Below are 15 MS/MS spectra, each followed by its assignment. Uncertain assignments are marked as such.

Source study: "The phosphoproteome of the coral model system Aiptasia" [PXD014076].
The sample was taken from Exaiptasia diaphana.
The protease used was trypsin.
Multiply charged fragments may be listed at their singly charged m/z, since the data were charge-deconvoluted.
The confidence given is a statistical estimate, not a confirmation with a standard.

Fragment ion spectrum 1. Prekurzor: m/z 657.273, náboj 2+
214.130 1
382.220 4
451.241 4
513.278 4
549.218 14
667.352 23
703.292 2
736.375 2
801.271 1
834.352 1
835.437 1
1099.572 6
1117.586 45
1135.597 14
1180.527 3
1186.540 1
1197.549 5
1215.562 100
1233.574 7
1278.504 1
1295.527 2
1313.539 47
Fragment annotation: 1313.539 parent; 667.352 y7; 549.218 b5-H3PO4; 513.278 y5; 382.220 b4-H3PO4; 736.375 y8-H3PO4; 703.292 b7-H3PO4; 834.352 y8; 214.130 b2; 801.271 b7; 835.437 y9-H3PO4
Interpretation: GRS[Phospho]VS[Phospho]PGPPGSR
How sure: good, 90%
Runners-up: none close
Molecular formula: C47H82N18O22P2
Theoretical neutral mass: 1312.5326 Da
Measured neutral mass: 1312.531 Da

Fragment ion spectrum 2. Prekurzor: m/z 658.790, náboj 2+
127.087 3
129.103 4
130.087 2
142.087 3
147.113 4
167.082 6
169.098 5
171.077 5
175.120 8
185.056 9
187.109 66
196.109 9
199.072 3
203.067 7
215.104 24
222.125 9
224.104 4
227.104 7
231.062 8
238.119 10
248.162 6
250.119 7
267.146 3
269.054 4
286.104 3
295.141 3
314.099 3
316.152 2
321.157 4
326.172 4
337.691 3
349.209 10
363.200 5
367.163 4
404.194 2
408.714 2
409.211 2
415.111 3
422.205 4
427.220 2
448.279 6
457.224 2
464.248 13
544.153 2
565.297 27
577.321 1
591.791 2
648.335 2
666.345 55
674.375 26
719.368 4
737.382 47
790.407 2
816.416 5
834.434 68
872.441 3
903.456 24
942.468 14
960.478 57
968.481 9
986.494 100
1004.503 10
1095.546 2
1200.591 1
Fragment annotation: 834.434 y8; 187.109 a2; 666.345 y6; 737.382 y7; 565.297 y5; 903.456 y9-H3PO4; 215.104 b2; 464.248 y4; 1004.503 y10-H3PO4; 175.120 y1; 169.098 int(PA); 363.200 y3; 719.368 y7-H2O; 269.054 int(TS[Phospho]); 409.211 y8-NH3++; 316.152 b3; 408.714 y8-H2O++; 648.335 y6-H2O
Interpretation: DVTS[Phospho]PATTTSTR
How sure: firm, 99%
Runners-up: none close
Molecular formula: C49H86N15O25P
Theoretical neutral mass: 1315.5657 Da
From protein: Class II aldolase/adducin N-terminal domain-containing protein (A0A913WXE9)
Location: 379-390
Measured neutral mass: 1315.565 Da

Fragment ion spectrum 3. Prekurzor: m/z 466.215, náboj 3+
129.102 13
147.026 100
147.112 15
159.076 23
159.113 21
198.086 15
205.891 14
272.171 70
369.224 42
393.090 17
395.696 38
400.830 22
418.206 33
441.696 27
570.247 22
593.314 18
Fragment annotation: 272.171 y2; 441.696 y7++; 159.076 b2; 570.247 y10++
Interpretation: ASVGEAPMSKS[Phospho]PR
How sure: fair, 80%
Runners-up: ASVGEAPMS[Phospho]KSPR (speculative, 10%)
From protein: non-specific serine/threonine protein kinase (A0A913XKP3)
Location: 471-483
Measured neutral mass: 1395.623 Da

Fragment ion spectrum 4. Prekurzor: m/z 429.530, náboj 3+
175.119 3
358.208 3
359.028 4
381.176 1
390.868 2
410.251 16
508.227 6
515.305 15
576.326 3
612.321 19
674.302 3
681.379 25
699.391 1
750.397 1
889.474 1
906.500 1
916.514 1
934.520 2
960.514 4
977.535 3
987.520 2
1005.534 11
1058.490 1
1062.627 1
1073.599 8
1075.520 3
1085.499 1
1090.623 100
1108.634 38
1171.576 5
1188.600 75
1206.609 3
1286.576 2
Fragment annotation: 681.379 y6-H3PO4; 410.251 b4-H3PO4; 515.305 y4; 508.227 b4; 1075.520 y9-H3PO4; 674.302 b6-H3PO4; 175.119 y1; 1286.576 parent; 381.176 y6-H2O++
Interpretation: LARS[Phospho]PS[Phospho]PSRR
How sure: good, 90%
Runners-up: none close
Molecular formula: C46H85N19O20P2
Theoretical neutral mass: 1285.5694 Da
From protein: CWF21 domain-containing protein (A0A913WSW5)
Measured neutral mass: 1285.568 Da

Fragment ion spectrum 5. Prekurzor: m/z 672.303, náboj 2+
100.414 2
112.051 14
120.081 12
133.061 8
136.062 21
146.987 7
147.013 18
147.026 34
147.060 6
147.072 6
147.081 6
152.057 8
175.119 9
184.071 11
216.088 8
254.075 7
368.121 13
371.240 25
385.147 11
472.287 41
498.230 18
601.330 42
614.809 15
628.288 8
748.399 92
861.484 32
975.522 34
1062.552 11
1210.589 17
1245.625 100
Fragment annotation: 748.399 y6; 601.330 y5; 472.287 y4; 975.522 y8; 861.484 y7; 371.240 y3; 498.230 b5-H3PO4; 120.081 Imm-F; 385.147 b4-H3PO4; 1062.552 y9; 184.071 b2-H3PO4; 175.119 y1
Interpretation: S[Phospho]NSNLFETPVR
How sure: firm, 98%
Runners-up: none close
Molecular formula: C54H87N16O22P
Theoretical neutral mass: 1342.5918 Da
From protein: PID domain-containing protein (A0A913YRT4)
Location: 426-436
Measured neutral mass: 1342.591 Da

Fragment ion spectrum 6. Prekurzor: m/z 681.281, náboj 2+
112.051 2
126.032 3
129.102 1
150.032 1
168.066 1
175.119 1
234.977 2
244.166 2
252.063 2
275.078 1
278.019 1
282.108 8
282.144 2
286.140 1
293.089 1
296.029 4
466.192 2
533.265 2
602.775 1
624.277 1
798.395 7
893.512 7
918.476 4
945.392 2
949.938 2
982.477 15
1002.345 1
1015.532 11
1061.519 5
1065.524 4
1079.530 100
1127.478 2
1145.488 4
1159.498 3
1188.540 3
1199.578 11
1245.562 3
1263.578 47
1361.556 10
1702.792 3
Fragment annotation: 1079.530 y9; 982.477 y8; 1015.532 y9-CH4SO; 1361.556 parent; 282.108 b3-H3PO4; 798.395 y6; 1061.519 y9-H2O; 918.476 y8-CH4SO; 282.144 int(PPS); 466.192 b5-H3PO4; 175.119 y1; 624.277 int(PHIM[Oxidation]E)
Interpretation: S[Phospho]DPPSPHIM[Oxidation]ER
How sure: good, 90%
Runners-up: none close
Molecular formula: C53H85N16O22PS
Theoretical neutral mass: 1360.5483 Da
From protein: SH2 domain-containing protein (A0A913X0M4)
Location: 530-540
Measured neutral mass: 1360.547 Da

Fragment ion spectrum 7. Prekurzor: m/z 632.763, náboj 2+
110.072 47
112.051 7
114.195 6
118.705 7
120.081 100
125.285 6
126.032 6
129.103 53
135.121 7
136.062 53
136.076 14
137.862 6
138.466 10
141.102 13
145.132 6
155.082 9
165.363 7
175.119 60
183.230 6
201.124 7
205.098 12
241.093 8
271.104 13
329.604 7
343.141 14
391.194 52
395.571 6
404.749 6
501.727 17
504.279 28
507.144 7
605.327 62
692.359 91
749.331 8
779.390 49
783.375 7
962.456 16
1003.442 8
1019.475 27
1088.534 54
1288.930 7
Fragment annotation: 120.081 Imm-F; 692.359 y6; 605.327 y5; 175.119 y1; 391.194 y3; 779.390 y7; 504.279 y4; 1019.475 y10-H3PO4; 962.456 y9-H3PO4; 205.098 b2; 201.124 int(IS)
Interpretation: FGS[Phospho]NSSTISER
How sure: firm, 98%
Runners-up: none close
Molecular formula: C48H78N15O23P
Theoretical neutral mass: 1263.5133 Da
Measured neutral mass: 1263.511 Da

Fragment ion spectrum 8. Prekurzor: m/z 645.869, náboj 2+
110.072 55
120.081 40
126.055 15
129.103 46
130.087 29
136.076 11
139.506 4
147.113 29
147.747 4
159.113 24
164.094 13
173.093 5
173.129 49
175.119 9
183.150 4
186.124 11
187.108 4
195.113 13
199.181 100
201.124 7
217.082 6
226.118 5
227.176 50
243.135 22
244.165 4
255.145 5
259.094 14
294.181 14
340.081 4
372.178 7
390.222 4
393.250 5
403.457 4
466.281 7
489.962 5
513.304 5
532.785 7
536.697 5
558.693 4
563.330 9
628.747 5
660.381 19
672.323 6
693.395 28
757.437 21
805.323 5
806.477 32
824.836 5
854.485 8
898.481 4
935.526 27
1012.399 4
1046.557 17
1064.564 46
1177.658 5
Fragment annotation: 199.181 a2; 227.176 b2; 129.103 y1-H2O; 1064.564 y9; 120.081 Imm-F; 806.477 y7; 130.087 y1-NH3; 147.113 y1; 693.395 y6; 935.526 y8; 243.135 int(LE); 1046.557 y9-H2O; 294.181 y2; 259.094 int(EE); 186.124 int(GK); 532.785 y9++; 372.178 int(LEE); 393.250 y3; 1177.658 y10; 898.481 b8
Interpretation: LLEELGKDVFK
How sure: firm, 99%
Runners-up: none close
Molecular formula: C60H99N13O18
Theoretical neutral mass: 1289.7231 Da
From protein: Aminotransferase class V domain-containing protein (A0A913Y9N0)
Location: 368-378
Measured neutral mass: 1289.723 Da

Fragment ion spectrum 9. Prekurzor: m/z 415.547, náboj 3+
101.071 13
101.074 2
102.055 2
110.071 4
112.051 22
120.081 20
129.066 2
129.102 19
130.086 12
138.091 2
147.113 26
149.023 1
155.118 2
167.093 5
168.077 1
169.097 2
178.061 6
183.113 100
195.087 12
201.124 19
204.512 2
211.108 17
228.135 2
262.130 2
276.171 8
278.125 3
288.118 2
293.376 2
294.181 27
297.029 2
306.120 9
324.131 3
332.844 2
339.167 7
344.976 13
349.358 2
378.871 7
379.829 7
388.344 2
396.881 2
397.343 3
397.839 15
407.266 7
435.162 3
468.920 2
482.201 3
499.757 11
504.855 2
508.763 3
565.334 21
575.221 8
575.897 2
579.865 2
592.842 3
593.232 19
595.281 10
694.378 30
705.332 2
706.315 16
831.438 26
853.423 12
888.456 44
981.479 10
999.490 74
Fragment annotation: 999.490 y9-NH3; 888.456 y8; 694.378 y6; 294.181 y2; 831.438 y7; 147.113 y1; 565.334 y5; 120.081 Imm-F; 201.124 a2; 129.102 y1-H2O; 211.108 b2-H2O; 101.071 Imm-Q; 195.087 int(GH); 130.086 y1-NH3; 499.757 y9-H2O++; 306.120 int(GHE-H2O); 276.171 y2-H2O; 407.266 y3; 339.167 b3-H2O; 167.093 int(GH-CO); 110.071 Imm-H; 324.131 int(GHE); 508.763 y9++; 228.135 int(VQ); 288.118 int(ESA); 102.055 a1
Interpretation: EVQGHESALFK
How sure: firm, 99%
Runners-up: none close
Molecular formula: C55H85N15O18
Theoretical neutral mass: 1243.6197 Da
Measured neutral mass: 1243.619 Da

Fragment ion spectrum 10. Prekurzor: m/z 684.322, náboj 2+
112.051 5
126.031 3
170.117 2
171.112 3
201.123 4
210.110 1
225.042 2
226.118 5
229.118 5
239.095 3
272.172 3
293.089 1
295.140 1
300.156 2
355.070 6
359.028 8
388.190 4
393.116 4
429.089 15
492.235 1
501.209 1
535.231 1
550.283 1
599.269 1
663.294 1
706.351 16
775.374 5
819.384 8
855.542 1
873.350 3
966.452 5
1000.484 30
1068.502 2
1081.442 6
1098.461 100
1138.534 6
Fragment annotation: 1098.461 y9; 1000.484 y9-H3PO4; 706.351 y6; 1081.442 y9-NH3; 226.118 int(PQ); 775.374 y7-H3PO4; 393.116 int(PQS[Phospho]); 388.190 y7-H3PO4++; 171.112 b2; 272.172 y2; 873.350 y7; 550.283 y10-H3PO4++; 501.209 y8++; 599.269 y10++
Interpretation: LGVPQS[Phospho]PSSYPR
How sure: firm, 99%
Runners-up: none close
Molecular formula: C57H91N16O21P
Theoretical neutral mass: 1366.6282 Da
From protein: Uncharacterized protein (A0A913XTI4)
Location: 318-329
Measured neutral mass: 1366.629 Da

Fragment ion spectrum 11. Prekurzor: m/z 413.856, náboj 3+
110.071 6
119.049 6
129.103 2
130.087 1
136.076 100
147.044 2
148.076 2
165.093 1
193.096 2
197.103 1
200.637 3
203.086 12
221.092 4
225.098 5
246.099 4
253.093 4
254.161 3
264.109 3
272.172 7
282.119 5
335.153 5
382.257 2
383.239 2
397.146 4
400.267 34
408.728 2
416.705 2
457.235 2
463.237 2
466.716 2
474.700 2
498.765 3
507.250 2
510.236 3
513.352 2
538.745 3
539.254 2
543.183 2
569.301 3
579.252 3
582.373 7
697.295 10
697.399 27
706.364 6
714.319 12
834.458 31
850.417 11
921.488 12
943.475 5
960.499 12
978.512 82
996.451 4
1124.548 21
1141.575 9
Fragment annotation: 136.076 Imm-Y; 978.512 y9-H3PO4; 400.267 y3; 834.458 y7-H3PO4; 697.399 y6-H3PO4; 921.488 y8-H3PO4; 582.373 y5-H3PO4; 110.071 Imm-H; 282.119 int(GSH); 225.098 int(SH); 221.092 b2; 397.146 int(GSHD); 253.093 int(HD); 200.637 y3++; 510.236 y8++; 538.745 y9++; 264.109 int(GSH-H2O); 254.161 int(PR); 513.352 y4; 193.096 a2; 383.239 y3-NH3; 466.716 y7++; 382.257 y3-H2O; 129.103 y1-H2O; 130.087 y1-NH3; 197.103 int(SH-CO)
Interpretation: YGSHDS[Phospho]LPRK
How sure: firm, 99%
Runners-up: none close
Molecular formula: C50H79N16O19P
Theoretical neutral mass: 1238.5445 Da
From protein: G-protein coupled receptors family 1 profile domain-containing protein (A0A913X7H3)
Location: 452-461
Measured neutral mass: 1238.546 Da

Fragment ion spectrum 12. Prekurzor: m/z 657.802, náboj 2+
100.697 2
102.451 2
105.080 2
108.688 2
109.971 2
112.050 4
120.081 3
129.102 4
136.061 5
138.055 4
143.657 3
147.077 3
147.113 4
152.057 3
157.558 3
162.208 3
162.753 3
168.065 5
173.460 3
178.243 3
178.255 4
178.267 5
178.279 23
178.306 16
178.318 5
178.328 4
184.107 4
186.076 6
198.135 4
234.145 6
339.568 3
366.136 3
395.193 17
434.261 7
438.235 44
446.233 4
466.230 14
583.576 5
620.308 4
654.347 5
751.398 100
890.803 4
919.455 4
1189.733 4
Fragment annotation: 751.398 y7; 395.193 b4-H3PO4; 466.230 b5-H3PO4; 434.261 y4; 234.145 y2; 654.347 y6; 129.102 y1-H2O; 446.233 y9-H3PO4++; 147.113 y1; 620.308 b7-H3PO4
Interpretation: [Gln->pyro-Glu]-QTLS[Phospho]APGYSLSK
How sure: firm, 98%
Runners-up: none close
Molecular formula: C55H88N13O22P
Theoretical neutral mass: 1313.5904 Da
From protein: Histone deacetylase (A0A913YBR8)
Location: 463-474
Measured neutral mass: 1313.589 Da

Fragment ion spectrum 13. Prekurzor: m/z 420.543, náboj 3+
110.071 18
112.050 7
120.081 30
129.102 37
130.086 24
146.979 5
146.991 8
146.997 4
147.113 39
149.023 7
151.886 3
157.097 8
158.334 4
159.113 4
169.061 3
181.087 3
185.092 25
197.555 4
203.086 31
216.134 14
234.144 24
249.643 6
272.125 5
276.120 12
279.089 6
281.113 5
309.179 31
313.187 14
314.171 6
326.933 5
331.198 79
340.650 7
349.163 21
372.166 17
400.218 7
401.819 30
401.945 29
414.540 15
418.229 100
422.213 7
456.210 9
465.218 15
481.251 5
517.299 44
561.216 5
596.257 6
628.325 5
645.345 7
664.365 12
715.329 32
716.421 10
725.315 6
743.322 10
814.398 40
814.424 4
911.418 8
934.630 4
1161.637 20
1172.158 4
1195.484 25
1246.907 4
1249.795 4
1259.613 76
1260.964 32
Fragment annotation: 418.229 y4; 331.198 y3; 1259.613 parent; 517.299 y5; 147.113 y1; 129.102 y1-H2O; 715.329 a6; 120.081 Imm-F; 185.092 int(SP); 130.086 y1-NH3; 234.144 y2; 372.166 b6++; 414.540 parent-H2O+++; 465.218 b8++; 313.187 y3-H2O; 216.134 y2-H2O; 664.365 y6; 743.322 b6; 456.210 b8-H2O++; 157.097 y3-H2O++; 911.418 b8-H2O; 400.218 y4-H2O; 645.345 b6-H3PO4; 596.257 b5; 249.643 b5-H3PO4++; 725.315 b6-H2O; 314.171 y3-NH3; 272.125 int(SPS)
Interpretation: KRS[Phospho]GSFVSPSK
How sure: good, 90%
Runners-up: KRSGS[Phospho]FVSPSK (speculative, 10%)
Molecular formula: C51H87N16O19P
Theoretical neutral mass: 1258.6071 Da
From protein: Lamin (A0A913XHC1)
Location: 21-31
Measured neutral mass: 1258.607 Da

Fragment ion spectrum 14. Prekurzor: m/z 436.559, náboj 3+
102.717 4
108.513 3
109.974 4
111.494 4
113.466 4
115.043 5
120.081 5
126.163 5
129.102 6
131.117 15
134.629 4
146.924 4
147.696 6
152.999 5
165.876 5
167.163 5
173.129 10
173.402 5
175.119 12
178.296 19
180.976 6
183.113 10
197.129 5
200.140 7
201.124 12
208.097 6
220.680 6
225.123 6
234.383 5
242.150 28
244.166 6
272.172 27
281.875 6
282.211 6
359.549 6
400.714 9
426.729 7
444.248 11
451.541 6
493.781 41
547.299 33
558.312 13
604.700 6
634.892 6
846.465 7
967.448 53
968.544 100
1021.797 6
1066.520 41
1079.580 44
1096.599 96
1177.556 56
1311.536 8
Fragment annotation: 968.544 y8-H3PO4; 1096.599 y9-H3PO4; 1177.556 y9-NH3; 967.448 y7; 1066.520 y8; 547.299 y4; 242.150 b2; 175.119 y1; 225.123 b2-NH3; 120.081 Imm-F; 197.129 int(VP)
Interpretation: LQVPRS[Phospho]PQFR
How sure: firm, 98%
Runners-up: none close
Molecular formula: C55H91N18O17P
Theoretical neutral mass: 1306.6547 Da
From protein: C2 domain-containing protein (A0A913YWH7)
Location: 88-97
Measured neutral mass: 1306.655 Da

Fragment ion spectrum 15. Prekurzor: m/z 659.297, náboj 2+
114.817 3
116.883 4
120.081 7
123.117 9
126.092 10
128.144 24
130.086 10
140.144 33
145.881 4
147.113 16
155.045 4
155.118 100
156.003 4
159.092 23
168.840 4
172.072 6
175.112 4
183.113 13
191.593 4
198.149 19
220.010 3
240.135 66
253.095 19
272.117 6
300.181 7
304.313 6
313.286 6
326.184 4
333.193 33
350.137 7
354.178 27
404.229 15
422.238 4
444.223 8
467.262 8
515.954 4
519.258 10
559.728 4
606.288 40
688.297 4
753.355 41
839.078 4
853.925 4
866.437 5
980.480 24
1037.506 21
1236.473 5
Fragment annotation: 240.135 b3-H3PO4; 753.355 y6; 606.288 y5; 333.193 y2; 354.178 b4-H3PO4; 980.480 y8; 159.092 Imm-W; 1037.506 y9; 253.095 a2; 147.113 y1; 404.229 y3; 183.113 b2-H3PO4; 130.086 y1-NH3; 519.258 y4; 467.262 b5-H3PO4; 350.137 int(FSD); 120.081 Imm-F; 172.072 int(GN); 866.437 y7
Interpretation: S[Phospho]IGNLFSDAWK
How sure: firm, 99%
Runners-up: none close
Molecular formula: C57H85N14O20P
Theoretical neutral mass: 1316.5802 Da
From protein: Amyloid beta A4 precursor protein-binding family B member 1-interacting protein-like (A0A913YG12)
Location: 561-571
Measured neutral mass: 1316.579 Da